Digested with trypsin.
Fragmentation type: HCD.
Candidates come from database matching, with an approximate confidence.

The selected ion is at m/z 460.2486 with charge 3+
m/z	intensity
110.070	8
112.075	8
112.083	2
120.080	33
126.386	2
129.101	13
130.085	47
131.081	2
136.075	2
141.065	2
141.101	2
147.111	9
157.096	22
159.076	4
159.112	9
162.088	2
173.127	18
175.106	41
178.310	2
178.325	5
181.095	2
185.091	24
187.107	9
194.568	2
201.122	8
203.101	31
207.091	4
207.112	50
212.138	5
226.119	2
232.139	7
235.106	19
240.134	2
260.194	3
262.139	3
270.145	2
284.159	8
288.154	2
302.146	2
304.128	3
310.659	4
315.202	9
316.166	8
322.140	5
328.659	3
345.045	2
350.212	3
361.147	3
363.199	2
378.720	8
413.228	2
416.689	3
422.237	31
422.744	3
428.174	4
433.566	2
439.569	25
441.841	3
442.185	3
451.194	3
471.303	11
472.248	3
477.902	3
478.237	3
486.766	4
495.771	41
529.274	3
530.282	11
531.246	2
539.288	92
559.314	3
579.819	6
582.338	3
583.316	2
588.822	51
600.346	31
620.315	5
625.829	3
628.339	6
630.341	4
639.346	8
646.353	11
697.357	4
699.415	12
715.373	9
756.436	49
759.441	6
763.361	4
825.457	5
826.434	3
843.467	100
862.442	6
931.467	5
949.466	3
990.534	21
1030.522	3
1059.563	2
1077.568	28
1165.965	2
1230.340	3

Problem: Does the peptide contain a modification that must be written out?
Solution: Negative.

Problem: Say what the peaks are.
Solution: 120.080 = imm(F); 129.101 = y1-H2O; 130.085 = y1-NH3; 147.111 = y1; 157.096 = GV internal; 159.112 = VS-CO internal; 175.106 = a2; 185.091 = b2-H2O; 187.107 = VS internal; 201.122 = y2-NH3; 203.101 = b2; 207.112 = SF-CO internal; 235.106 = SF internal; 270.145 = TVS-H2O internal; 284.159 = b3-H2O; 288.154 = TVS internal; 304.128 = SFS-H2O internal; 315.202 = y3; 322.140 = SFS internal; 350.212 = y6^2+; 378.720 = y7^2+; 413.228 = y8-H2O^2+; 422.237 = y8^2+; 471.303 = y4; 486.766 = y9-H2O^2+; 495.771 = y9^2+; 530.282 = y10-H2O^2+; 539.288 = y10^2+; 579.819 = y11-H2O^2+; 582.338 = y5-H2O; 583.316 = y5-NH3; 588.822 = y11^2+; 600.346 = y5; 630.341 = y12-H2O^2+; 639.346 = y12^2+; 699.415 = y6; 756.436 = y7; 825.457 = y8-H2O; 826.434 = y8-NH3; 843.467 = y8; 990.534 = y9; 1059.563 = y10-H2O; 1077.568 = y10

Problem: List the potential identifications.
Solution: TTVSFSGVERPAK [99%]

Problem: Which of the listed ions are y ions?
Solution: y1, y3, y4, y5, y6, y7, y8, y9, y10, y11 and y12.